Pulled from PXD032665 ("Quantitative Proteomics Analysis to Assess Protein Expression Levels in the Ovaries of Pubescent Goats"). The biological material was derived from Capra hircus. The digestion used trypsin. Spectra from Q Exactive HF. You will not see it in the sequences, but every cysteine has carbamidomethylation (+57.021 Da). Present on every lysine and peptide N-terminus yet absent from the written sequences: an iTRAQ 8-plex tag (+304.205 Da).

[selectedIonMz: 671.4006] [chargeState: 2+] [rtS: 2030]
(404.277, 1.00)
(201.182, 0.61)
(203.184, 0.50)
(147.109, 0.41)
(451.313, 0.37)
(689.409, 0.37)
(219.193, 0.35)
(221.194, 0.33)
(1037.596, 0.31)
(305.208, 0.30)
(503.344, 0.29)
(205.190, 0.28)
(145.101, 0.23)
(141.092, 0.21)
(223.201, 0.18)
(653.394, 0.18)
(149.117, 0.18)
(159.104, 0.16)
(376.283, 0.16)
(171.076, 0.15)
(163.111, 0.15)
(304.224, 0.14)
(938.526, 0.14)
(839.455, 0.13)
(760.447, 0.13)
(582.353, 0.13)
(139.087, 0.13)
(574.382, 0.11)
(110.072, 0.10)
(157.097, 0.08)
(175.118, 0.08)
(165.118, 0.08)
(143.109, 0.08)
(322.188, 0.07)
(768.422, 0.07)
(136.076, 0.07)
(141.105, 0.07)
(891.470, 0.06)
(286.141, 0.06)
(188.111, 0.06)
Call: VVADAMK (99%)
Modifications: only the fixed ones
Molecular formula: C45[13C]14H104N14[15N]2O16S
Monoisotopic mass: 1340.7947 Da
Matched intensity: 40%
Ion assignments: 451.313 = y1, 582.353 = y2, 653.394 = y3, 768.422 = y4, 839.455 = y5, 938.526 = y6, 404.277 = b1, 503.344 = b2, 574.382 = b3, 689.409 = b4, 760.447 = b5, 891.470 = b6, 376.283 = a1, 305.208 = tag ion